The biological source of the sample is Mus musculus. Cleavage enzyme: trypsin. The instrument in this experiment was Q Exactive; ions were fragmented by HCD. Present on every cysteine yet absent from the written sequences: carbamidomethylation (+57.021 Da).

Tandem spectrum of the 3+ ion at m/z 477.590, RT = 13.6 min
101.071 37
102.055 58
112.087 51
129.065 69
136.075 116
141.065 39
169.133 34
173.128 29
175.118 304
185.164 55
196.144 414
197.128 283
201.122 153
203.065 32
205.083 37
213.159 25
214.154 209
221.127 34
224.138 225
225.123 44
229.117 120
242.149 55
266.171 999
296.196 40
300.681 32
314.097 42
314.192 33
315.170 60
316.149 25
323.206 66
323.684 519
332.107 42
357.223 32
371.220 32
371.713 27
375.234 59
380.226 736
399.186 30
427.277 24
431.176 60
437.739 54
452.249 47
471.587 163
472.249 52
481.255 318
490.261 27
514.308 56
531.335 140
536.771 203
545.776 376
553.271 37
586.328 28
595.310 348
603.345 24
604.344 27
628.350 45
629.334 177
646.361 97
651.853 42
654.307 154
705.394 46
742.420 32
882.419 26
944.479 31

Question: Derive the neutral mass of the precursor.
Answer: 1429.748 Da, i.e. (m/z − 1.00728) × 3.

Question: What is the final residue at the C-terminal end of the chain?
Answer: The residue is arginine (R).

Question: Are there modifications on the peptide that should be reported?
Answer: Yes; deamidation on N8.

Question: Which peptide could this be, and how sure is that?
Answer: QLVESDIN[Deamidated]SLRR
Reliability: 99%

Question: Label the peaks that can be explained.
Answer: 175.118 is y1, 531.335 is y4, 266.171 is y4^2, 646.361 is y5, 323.684 is y5^2, 380.226 is y6^2, 437.739 is y7^2, 481.255 is y8^2, 545.776 is y9^2, 595.310 is y10^2, 651.853 is y11^2, 242.149 is b2, 314.192 is y2-NH3, 427.277 is y3-NH3, 514.308 is y4-NH3, 628.350 is y5-H2O, 629.334 is y5-NH3, 315.170 is y5-NH3^2, 742.420 is y6-NH3, 371.220 is y6-H2O^2, 371.713 is y6-NH3^2, 944.479 is y8-NH3, 472.249 is y8-H2O^2, 536.771 is y9-H2O^2, 224.138 is b2-H2O, 225.123 is b2-NH3, 323.206 is b3-H2O, 452.249 is b4-H2O, 654.307 is b6-H2O, 882.419 is b8-H2O, 101.071 is a1, 214.154 is a2, 471.587 is parent-H2O^3, 173.128 is int(SL-CO), 185.164 is int(LV-CO), 201.122 is int(SL), 203.065 is int(SD), 213.159 is int(LV), 229.117 is int(VE), 314.097 is int(ESD-H2O), 316.149 is int(VES), 332.107 is int(ESD), 357.223 is int(SLR), 431.176 is int(VESD), 102.055 is imm(E), 112.087 is imm(R-NH3)

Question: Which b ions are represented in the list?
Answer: b2.

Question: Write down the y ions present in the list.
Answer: y1, y4, y5, y6, y7, y8, y9, y10 and y11.

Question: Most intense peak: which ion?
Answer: Ion: y4^2. m/z: 266.171. Corresponds to the last 4 residues (SLRR), charge 2+.